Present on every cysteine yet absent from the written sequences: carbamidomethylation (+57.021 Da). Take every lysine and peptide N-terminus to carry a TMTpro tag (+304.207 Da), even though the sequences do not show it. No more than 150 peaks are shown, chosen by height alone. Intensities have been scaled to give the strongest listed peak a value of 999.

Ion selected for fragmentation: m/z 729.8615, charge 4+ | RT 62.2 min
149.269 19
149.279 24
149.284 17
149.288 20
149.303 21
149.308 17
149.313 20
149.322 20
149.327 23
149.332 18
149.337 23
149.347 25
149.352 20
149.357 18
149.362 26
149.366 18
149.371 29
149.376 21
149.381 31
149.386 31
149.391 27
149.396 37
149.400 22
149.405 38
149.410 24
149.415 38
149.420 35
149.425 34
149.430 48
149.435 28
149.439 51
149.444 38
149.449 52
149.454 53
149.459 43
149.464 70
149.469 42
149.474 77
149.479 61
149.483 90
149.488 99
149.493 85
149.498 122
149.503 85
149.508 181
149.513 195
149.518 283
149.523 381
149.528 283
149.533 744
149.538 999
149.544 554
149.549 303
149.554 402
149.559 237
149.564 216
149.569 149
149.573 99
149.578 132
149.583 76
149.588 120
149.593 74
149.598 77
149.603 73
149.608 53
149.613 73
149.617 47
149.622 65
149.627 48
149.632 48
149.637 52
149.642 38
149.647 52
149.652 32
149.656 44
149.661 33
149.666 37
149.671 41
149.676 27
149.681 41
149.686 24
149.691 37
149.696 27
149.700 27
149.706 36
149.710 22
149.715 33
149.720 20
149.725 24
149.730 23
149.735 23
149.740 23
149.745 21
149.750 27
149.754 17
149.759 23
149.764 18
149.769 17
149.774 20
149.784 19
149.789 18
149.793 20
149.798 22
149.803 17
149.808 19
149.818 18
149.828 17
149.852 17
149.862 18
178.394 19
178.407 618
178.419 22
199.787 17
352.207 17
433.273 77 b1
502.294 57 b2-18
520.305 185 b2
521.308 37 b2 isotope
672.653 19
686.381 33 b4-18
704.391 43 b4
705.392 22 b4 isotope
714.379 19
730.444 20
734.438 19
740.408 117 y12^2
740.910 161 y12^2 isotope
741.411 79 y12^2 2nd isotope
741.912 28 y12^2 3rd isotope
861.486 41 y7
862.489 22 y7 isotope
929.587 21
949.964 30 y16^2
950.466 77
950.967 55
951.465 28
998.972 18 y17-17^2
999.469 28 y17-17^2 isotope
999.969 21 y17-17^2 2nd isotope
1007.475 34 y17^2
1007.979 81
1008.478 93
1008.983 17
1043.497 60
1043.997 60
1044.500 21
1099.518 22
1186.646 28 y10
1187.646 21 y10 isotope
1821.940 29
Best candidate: QSPSQAN[Deamidated]GCSDHRPIDILEMLSR (prob. 40%)

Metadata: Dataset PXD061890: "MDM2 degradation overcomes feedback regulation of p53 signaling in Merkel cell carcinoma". Taxon: Homo sapiens. Protein cleavage by trypsin. Which instrument and fragmentation? Orbitrap Fusion Lumos and HCD.